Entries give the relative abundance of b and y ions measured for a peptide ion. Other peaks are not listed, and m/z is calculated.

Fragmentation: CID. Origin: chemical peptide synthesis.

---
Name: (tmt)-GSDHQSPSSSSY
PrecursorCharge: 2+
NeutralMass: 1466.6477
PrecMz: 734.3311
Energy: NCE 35
msms:
- MZ: 269.113
  I: 3
  ion: "y2+"
- MZ: 287.192
  I: 1
  ion: "b1+"
- MZ: 374.224
  I: 2
  ion: "b2+"
- MZ: 421.204
  I: 15
  ion: "b6++"
- MZ: 443.177
  I: 2
  ion: "y4+"
- MZ: 469.730
  I: 5
  ion: "b7++"
- MZ: 489.251
  I: 31
  ion: "b3+"
- MZ: 490.209
  I: 7
  ion: "y9++"
- MZ: 513.246
  I: 16
  ion: "b8++"
- MZ: 530.209
  I: 2
  ion: "y5+"
- MZ: 547.723
  I: 32
  ion: "y10++"
- MZ: 556.762
  I: 12
  ion: "b9++"
- MZ: 591.239
  I: 54
  ion: "y11++"
- MZ: 600.278
  I: 24
  ion: "b10++"
- MZ: 626.310
  I: 56
  ion: "b4+"
- MZ: 627.262
  I: 84
  ion: "y6+"
- MZ: 643.794
  I: 32
  ion: "b11++"
- MZ: 714.294
  I: 36
  ion: "y7+"
- MZ: 754.368
  I: 60
  ion: "b5+"
- MZ: 841.400
  I: 100
  ion: "b6+"
- MZ: 842.353
  I: 25
  ion: "y8+"
- MZ: 938.453
  I: 2
  ion: "b7+"
- MZ: 979.412
  I: 12
  ion: "y9+"
- MZ: 1025.485
  I: 3
  ion: "b8+"
- MZ: 1094.438
  I: 1
  ion: "y10+"

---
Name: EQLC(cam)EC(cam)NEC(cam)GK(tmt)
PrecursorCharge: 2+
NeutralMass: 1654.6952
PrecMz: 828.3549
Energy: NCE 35
msms:
- MZ: 258.108
  I: 2
  ion: "b2+"
- MZ: 371.193
  I: 5
  ion: "b3+"
- MZ: 376.276
  I: 25
  ion: "y1+"
- MZ: 418.710
  I: 2
  ion: "y5++"
- MZ: 433.297
  I: 39
  ion: "y2+"
- MZ: 498.726
  I: 2
  ion: "y6++"
- MZ: 531.223
  I: 3
  ion: "b4+"
- MZ: 563.247
  I: 7
  ion: "y7++"
- MZ: 593.328
  I: 67
  ion: "y3+"
- MZ: 643.262
  I: 54
  ion: "y8++"
- MZ: 660.266
  I: 5
  ion: "b5+"
- MZ: 699.804
  I: 100
  ion: "y9++"
- MZ: 722.370
  I: 30
  ion: "y4+"
- MZ: 763.834
  I: 54
  ion: "y10++"
- MZ: 836.413
  I: 26
  ion: "y5+"
- MZ: 934.339
  I: 6
  ion: "b7+"
- MZ: 996.444
  I: 57
  ion: "y6+"
- MZ: 1063.382
  I: 7
  ion: "b8+"
- MZ: 1125.487
  I: 42
  ion: "y7+"
- MZ: 1223.413
  I: 6
  ion: "b9+"
- MZ: 1280.434
  I: 2
  ion: "b10+"
- MZ: 1285.517
  I: 25
  ion: "y8+"
- MZ: 1398.601
  I: 7
  ion: "y9+"

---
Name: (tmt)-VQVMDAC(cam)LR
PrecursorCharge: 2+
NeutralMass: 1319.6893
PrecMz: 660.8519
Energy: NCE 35
msms:
- MZ: 288.203
  I: 2
  ion: "y2+"
- MZ: 329.239
  I: 13
  ion: "b1+"
- MZ: 448.234
  I: 2
  ion: "y3+"
- MZ: 457.297
  I: 17
  ion: "b2+"
- MZ: 519.271
  I: 100
  ion: "y4+"
- MZ: 556.366
  I: 15
  ion: "b3+"
- MZ: 634.298
  I: 6
  ion: "y5+"
- MZ: 687.406
  I: 9
  ion: "b4+"
- MZ: 765.338
  I: 10
  ion: "y6+"
- MZ: 802.433
  I: 92
  ion: "b5+"
- MZ: 864.407
  I: 10
  ion: "y7+"
- MZ: 873.470
  I: 9
  ion: "b6+"
- MZ: 992.465
  I: 20
  ion: "y8+"
- MZ: 1033.501
  I: 11
  ion: "b7+"
- MZ: 1146.585
  I: 5
  ion: "b8+"

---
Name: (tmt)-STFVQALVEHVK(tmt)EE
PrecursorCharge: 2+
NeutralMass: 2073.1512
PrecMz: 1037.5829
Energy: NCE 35
msms:
- MZ: 317.202
  I: 3
  ion: "b1+"
- MZ: 418.250
  I: 9
  ion: "b2+"
- MZ: 565.318
  I: 33
  ion: "b3+"
- MZ: 634.361
  I: 43
  ion: "y3+"
- MZ: 664.387
  I: 37
  ion: "b4+"
- MZ: 671.372
  I: 6
  ion: "b10++"
- MZ: 733.429
  I: 27
  ion: "y4+"
- MZ: 755.427
  I: 6
  ion: "y11++"
- MZ: 792.445
  I: 53
  ion: "b5+"
- MZ: 828.962
  I: 9
  ion: "y12++"
- MZ: 863.482
  I: 71
  ion: "b6+"
- MZ: 870.488
  I: 71
  ion: "y5+"
- MZ: 879.485
  I: 11
  ion: "y13++"
- MZ: 899.535
  I: 70
  ion: "b12++"
- MZ: 964.056
  I: 100
  ion: "b13++"
- MZ: 976.567
  I: 74
  ion: "b7+"
- MZ: 999.531
  I: 61
  ion: "y6+"
- MZ: 1075.635
  I: 46
  ion: "b8+"
- MZ: 1098.599
  I: 56
  ion: "y7+"
- MZ: 1204.677
  I: 49
  ion: "b9+"
- MZ: 1211.683
  I: 35
  ion: "y8+"
- MZ: 1282.720
  I: 42
  ion: "y9+"
- MZ: 1341.736
  I: 26
  ion: "b10+"
- MZ: 1410.779
  I: 33
  ion: "y10+"
- MZ: 1440.805
  I: 18
  ion: "b11+"
- MZ: 1509.847
  I: 20
  ion: "y11+"
- MZ: 1656.916
  I: 8
  ion: "y12+"
- MZ: 1757.964
  I: 8
  ion: "y13+"

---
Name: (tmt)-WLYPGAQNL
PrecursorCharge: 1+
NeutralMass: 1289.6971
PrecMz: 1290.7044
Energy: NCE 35
msms:
- MZ: 416.250
  I: 14
  ion: "b1+"
- MZ: 529.334
  I: 34
  ion: "b2+"
- MZ: 599.315
  I: 43
  ion: "y6+"
- MZ: 692.397
  I: 100
  ion: "b3+"
- MZ: 762.378
  I: 25
  ion: "y7+"
- MZ: 789.450
  I: 3
  ion: "b4+"
- MZ: 846.471
  I: 11
  ion: "b5+"
- MZ: 875.462
  I: 3
  ion: "y8+"
- MZ: 917.508
  I: 23
  ion: "b6+"
- MZ: 1045.567
  I: 28
  ion: "b7+"
- MZ: 1159.610
  I: 30
  ion: "b8+"

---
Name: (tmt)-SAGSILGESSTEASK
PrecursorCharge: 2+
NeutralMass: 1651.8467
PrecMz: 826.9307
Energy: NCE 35
msms:
- MZ: 234.145
  I: 2
  ion: "y2+"
- MZ: 305.182
  I: 19
  ion: "y3+"
- MZ: 317.202
  I: 13
  ion: "b1+"
- MZ: 355.172
  I: 1
  ion: "y7++"
- MZ: 388.239
  I: 11
  ion: "b2+"
- MZ: 434.225
  I: 14
  ion: "y4+"
- MZ: 445.261
  I: 7
  ion: "b3+"
- MZ: 448.204
  I: 4
  ion: "y9++"
- MZ: 504.746
  I: 3
  ion: "y10++"
- MZ: 532.293
  I: 23
  ion: "b4+"
- MZ: 535.272
  I: 9
  ion: "y5+"
- MZ: 561.288
  I: 8
  ion: "y11++"
- MZ: 604.804
  I: 7
  ion: "y12++"
- MZ: 622.304
  I: 19
  ion: "y6+"
- MZ: 633.315
  I: 5
  ion: "y13++"
- MZ: 645.377
  I: 72
  ion: "b5+"
- MZ: 668.833
  I: 19
  ion: "y14++"
- MZ: 709.336
  I: 47
  ion: "y7+"
- MZ: 758.461
  I: 100
  ion: "b6+"
- MZ: 815.482
  I: 38
  ion: "b7+"
- MZ: 838.379
  I: 6
  ion: "y8+"
- MZ: 895.400
  I: 34
  ion: "y9+"
- MZ: 944.525
  I: 72
  ion: "b8+"
- MZ: 1008.484
  I: 20
  ion: "y10+"
- MZ: 1031.557
  I: 30
  ion: "b9+"
- MZ: 1118.589
  I: 16
  ion: "b10+"
- MZ: 1121.568
  I: 8
  ion: "y11+"
- MZ: 1208.600
  I: 4
  ion: "y12+"
- MZ: 1219.637
  I: 14
  ion: "b11+"
- MZ: 1265.622
  I: 7
  ion: "y13+"
- MZ: 1336.659
  I: 13
  ion: "y14+"
- MZ: 1348.679
  I: 23
  ion: "b12+"
- MZ: 1419.716
  I: 27
  ion: "b13+"
- MZ: 1506.749
  I: 15
  ion: "b14+"

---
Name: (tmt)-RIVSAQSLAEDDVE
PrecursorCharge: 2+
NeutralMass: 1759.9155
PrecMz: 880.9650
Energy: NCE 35
msms:
- MZ: 386.271
  I: 1
  ion: "b1+"
- MZ: 477.183
  I: 2
  ion: "y4+"
- MZ: 486.295
  I: 3
  ion: "b7++"
- MZ: 542.837
  I: 5
  ion: "b8++"
- MZ: 578.356
  I: 5
  ion: "b9++"
- MZ: 598.424
  I: 3
  ion: "b3+"
- MZ: 642.877
  I: 10
  ion: "b10++"
- MZ: 685.456
  I: 1
  ion: "b4+"
- MZ: 700.391
  I: 20
  ion: "b11++"
- MZ: 756.493
  I: 2
  ion: "b5+"
- MZ: 757.904
  I: 100
  ion: "b12++"
- MZ: 807.438
  I: 22
  ion: "b13++"
- MZ: 884.552
  I: 1
  ion: "b6+"
- MZ: 971.584
  I: 2
  ion: "b7+"
- MZ: 1084.668
  I: 5
  ion: "b8+"
- MZ: 1155.705
  I: 4
  ion: "b9+"
- MZ: 1284.747
  I: 2
  ion: "b10+"
- MZ: 1514.801
  I: 1
  ion: "b12+"

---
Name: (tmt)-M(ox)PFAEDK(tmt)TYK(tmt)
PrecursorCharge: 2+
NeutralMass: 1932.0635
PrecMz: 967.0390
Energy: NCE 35
msms:
- MZ: 376.276
  I: 12
  ion: "y1+"
- MZ: 377.206
  I: 7
  ion: "b1+"
- MZ: 539.339
  I: 2
  ion: "y2+"
- MZ: 556.839
  I: 4
  ion: "y5++"
- MZ: 640.387
  I: 5
  ion: "y3+"
- MZ: 656.879
  I: 5
  ion: "y7++"
- MZ: 692.364
  I: 1
  ion: "b4+"
- MZ: 778.940
  I: 37
  ion: "y9++"
- MZ: 821.406
  I: 2
  ion: "b5+"
- MZ: 936.433
  I: 100
  ion: "b6+"
- MZ: 997.645
  I: 70
  ion: "y4+"
- MZ: 1112.672
  I: 7
  ion: "y5+"
- MZ: 1241.714
  I: 7
  ion: "y6+"
- MZ: 1293.691
  I: 2
  ion: "b7+"
- MZ: 1312.751
  I: 3
  ion: "y7+"
- MZ: 1459.820
  I: 2
  ion: "y8+"
- MZ: 1556.872
  I: 44
  ion: "y9+"
- MZ: 1557.802
  I: 10
  ion: "b9+"

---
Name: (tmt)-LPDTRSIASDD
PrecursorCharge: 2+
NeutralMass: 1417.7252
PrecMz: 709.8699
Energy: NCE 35
msms:
- MZ: 343.254
  I: 17
  ion: "b1+"
- MZ: 407.141
  I: 2
  ion: "y4+"
- MZ: 432.707
  I: 1
  ion: "y8++"
- MZ: 440.307
  I: 1
  ion: "b2+"
- MZ: 450.261
  I: 1
  ion: "b6++"
- MZ: 506.803
  I: 3
  ion: "b7++"
- MZ: 542.322
  I: 3
  ion: "b8++"
- MZ: 555.334
  I: 91
  ion: "b3+"
- MZ: 585.838
  I: 8
  ion: "b9++"
- MZ: 607.257
  I: 3
  ion: "y6+"
- MZ: 643.351
  I: 67
  ion: "b10++"
- MZ: 864.406
  I: 100
  ion: "y8+"
- MZ: 979.433
  I: 1
  ion: "y9+"
- MZ: 1076.485
  I: 24
  ion: "y10+"

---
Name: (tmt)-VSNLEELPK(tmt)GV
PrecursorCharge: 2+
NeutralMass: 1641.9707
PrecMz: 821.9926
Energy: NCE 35
msms:
- MZ: 329.239
  I: 11
  ion: "b1+"
- MZ: 416.271
  I: 7
  ion: "b2+"
- MZ: 530.314
  I: 18
  ion: "b3+"
- MZ: 532.366
  I: 5
  ion: "y3+"
- MZ: 629.418
  I: 100
  ion: "y4+"
- MZ: 643.398
  I: 16
  ion: "b4+"
- MZ: 657.877
  I: 2
  ion: "y10++"
- MZ: 734.942
  I: 34
  ion: "b9++"
- MZ: 742.502
  I: 35
  ion: "y5+"
- MZ: 763.453
  I: 32
  ion: "b10++"
- MZ: 772.440
  I: 62
  ion: "b5+"
- MZ: 871.545
  I: 19
  ion: "y6+"
- MZ: 901.483
  I: 61
  ion: "b6+"
- MZ: 1000.588
  I: 19
  ion: "y7+"
- MZ: 1014.567
  I: 65
  ion: "b7+"
- MZ: 1111.620
  I: 2
  ion: "b8+"
- MZ: 1113.672
  I: 10
  ion: "y8+"
- MZ: 1227.715
  I: 6
  ion: "y9+"
- MZ: 1314.747
  I: 26
  ion: "y10+"
- MZ: 1468.878
  I: 3
  ion: "b9+"

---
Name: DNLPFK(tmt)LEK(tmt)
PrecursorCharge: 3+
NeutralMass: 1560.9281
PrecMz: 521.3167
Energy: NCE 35
msms:
- MZ: 230.077
  I: 23
  ion: "b2+"
- MZ: 343.161
  I: 19
  ion: "b3+"
- MZ: 376.276
  I: 18
  ion: "y1+"
- MZ: 472.774
  I: 18
  ion: "b6++"
- MZ: 488.334
  I: 9
  ion: "y4++"
- MZ: 505.318
  I: 41
  ion: "y2+"
- MZ: 529.316
  I: 16
  ion: "b7++"
- MZ: 561.868
  I: 4
  ion: "y5++"
- MZ: 587.282
  I: 3
  ion: "b5+"
- MZ: 593.837
  I: 11
  ion: "b8++"
- MZ: 610.394
  I: 100
  ion: "y6++"
- MZ: 618.402
  I: 19
  ion: "y3+"
- MZ: 666.936
  I: 5
  ion: "y7++"

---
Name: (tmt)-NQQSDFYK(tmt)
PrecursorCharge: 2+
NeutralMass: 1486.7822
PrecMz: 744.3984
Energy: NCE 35
msms:
- MZ: 344.213
  I: 12
  ion: "b1+"
- MZ: 376.276
  I: 17
  ion: "y1+"
- MZ: 444.737
  I: 5
  ion: "y5++"
- MZ: 472.272
  I: 13
  ion: "b2+"
- MZ: 539.339
  I: 14
  ion: "y2+"
- MZ: 572.795
  I: 4
  ion: "y7++"
- MZ: 600.330
  I: 18
  ion: "b3+"
- MZ: 686.407
  I: 100
  ion: "y3+"
- MZ: 687.362
  I: 29
  ion: "b4+"
- MZ: 801.434
  I: 15
  ion: "y4+"
- MZ: 802.389
  I: 91
  ion: "b5+"
- MZ: 888.466
  I: 18
  ion: "y5+"
- MZ: 949.458
  I: 11
  ion: "b6+"
- MZ: 1016.525
  I: 11
  ion: "y6+"
- MZ: 1112.521
  I: 14
  ion: "b7+"
- MZ: 1144.584
  I: 8
  ion: "y7+"

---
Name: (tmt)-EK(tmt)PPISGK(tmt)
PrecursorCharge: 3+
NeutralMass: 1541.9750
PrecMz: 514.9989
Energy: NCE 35
msms:
- MZ: 188.642
  I: 3
  ion: "y1++"
- MZ: 317.210
  I: 3
  ion: "y4++"
- MZ: 359.213
  I: 100
  ion: "b1+"
- MZ: 365.737
  I: 6
  ion: "y5++"
- MZ: 376.276
  I: 42
  ion: "y1+"
- MZ: 407.265
  I: 38
  ion: "b3++"
- MZ: 414.263
  I: 47
  ion: "y6++"
- MZ: 433.297
  I: 31
  ion: "y2+"
- MZ: 455.792
  I: 12
  ion: "b4++"
- MZ: 520.329
  I: 39
  ion: "y3+"
- MZ: 555.850
  I: 26
  ion: "b6++"
- MZ: 584.361
  I: 15
  ion: "b7++"
- MZ: 592.892
  I: 71
  ion: "y7++"
- MZ: 633.413
  I: 11
  ion: "y4+"
- MZ: 716.471
  I: 29
  ion: "b2+"
- MZ: 730.466
  I: 24
  ion: "y5+"
- MZ: 827.519
  I: 57
  ion: "y6+"
- MZ: 1023.660
  I: 3
  ion: "b5+"